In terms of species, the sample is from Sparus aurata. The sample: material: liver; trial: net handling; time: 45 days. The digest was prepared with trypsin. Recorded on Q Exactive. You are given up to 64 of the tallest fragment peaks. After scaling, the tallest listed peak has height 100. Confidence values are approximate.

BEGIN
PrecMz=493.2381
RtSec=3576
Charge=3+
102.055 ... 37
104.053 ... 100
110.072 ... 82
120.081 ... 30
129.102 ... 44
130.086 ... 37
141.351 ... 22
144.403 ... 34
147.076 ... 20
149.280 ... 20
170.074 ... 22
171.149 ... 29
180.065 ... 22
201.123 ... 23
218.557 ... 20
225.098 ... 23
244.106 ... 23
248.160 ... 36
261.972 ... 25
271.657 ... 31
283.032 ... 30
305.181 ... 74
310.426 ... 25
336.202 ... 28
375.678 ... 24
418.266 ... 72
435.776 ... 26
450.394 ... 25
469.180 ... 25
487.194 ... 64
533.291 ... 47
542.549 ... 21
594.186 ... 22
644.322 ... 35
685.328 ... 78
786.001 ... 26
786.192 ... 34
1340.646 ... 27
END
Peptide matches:
1. VVHSFDMEDIGTK, 99%
PTMs: none; Molecular formula: C64H100N16O22S; Calculated monoisotopic mass: 1476.6919 Da; Explained intensity: 62%; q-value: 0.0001; Precursor neutral mass: 1476.692 Da; Order not fixed by the main ion series: V1-H3, S4-D6, M7-E8, T12-K13
Identified fragments:
E immonium 102.055
M immonium 104.053
H immonium 110.072
F immonium 120.081
y1-H2O 129.102
y1-NH3 130.086
a2 171.149
y4-NH3²⁺ 201.123
int. HS 225.098
y2 248.160
y3 305.181
b3 336.202
y4 418.266
int. HSFD 487.194
y5 533.291
y6-H2O 644.322
b6 685.328